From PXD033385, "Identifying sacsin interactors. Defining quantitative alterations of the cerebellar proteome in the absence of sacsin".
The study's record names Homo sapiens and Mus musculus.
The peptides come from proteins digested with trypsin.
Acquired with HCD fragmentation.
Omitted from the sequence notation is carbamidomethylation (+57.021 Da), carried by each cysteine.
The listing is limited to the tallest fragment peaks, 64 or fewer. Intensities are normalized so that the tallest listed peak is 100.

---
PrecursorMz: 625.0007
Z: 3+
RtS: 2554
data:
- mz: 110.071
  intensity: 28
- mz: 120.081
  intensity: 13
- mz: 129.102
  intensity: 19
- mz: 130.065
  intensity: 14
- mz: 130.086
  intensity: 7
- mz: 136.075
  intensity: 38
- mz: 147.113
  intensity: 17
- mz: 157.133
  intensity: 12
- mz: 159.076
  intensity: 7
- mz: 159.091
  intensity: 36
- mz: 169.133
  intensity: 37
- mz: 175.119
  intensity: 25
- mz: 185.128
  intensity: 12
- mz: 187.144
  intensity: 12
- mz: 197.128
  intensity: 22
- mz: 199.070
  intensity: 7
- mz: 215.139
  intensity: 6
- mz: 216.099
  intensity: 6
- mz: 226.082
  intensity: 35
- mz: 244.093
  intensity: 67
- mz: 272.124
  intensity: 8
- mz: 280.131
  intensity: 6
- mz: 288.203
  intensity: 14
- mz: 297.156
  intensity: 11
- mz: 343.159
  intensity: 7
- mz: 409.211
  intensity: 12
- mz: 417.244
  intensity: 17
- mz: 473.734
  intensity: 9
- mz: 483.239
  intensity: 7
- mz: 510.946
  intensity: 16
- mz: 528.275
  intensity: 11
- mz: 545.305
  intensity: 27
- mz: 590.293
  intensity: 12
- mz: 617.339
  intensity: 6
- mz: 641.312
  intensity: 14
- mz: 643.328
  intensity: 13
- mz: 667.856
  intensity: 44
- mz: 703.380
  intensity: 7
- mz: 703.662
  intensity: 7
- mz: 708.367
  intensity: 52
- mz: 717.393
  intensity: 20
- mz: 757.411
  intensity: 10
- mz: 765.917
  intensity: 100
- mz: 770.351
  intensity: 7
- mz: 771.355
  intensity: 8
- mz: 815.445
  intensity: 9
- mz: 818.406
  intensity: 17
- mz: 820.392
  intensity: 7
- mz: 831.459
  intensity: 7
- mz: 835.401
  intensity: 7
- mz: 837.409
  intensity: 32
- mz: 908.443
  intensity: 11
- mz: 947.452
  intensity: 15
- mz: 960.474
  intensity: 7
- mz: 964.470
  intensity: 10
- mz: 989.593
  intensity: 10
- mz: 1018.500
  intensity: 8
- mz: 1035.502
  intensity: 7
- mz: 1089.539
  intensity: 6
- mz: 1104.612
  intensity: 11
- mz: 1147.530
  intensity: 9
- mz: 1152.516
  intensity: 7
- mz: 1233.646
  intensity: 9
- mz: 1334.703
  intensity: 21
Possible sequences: {"ENVPVTEDNFVRVQVK": "99%"}
Error: +3.3 ppm
Intensity explained: 40%
Stretches of unproven order: E1-N2, N9-V15
Assigned peaks:
765.917 → y13(2+)
244.093 → b2
667.856 → y11(2+)
226.082 → b2-H2O
1334.703 → y11
717.393 → y12(2+)
129.102 → y1-H2O
147.113 → y1
510.946 → y13(3+)
120.081 → imm F
1104.612 → y9
989.593 → y8
757.411 → y13-NH3(2+)
1233.646 → y10
815.445 → y14(2+)
130.086 → y1-NH3
343.159 → b3
216.099 → a2
617.339 → y10(2+)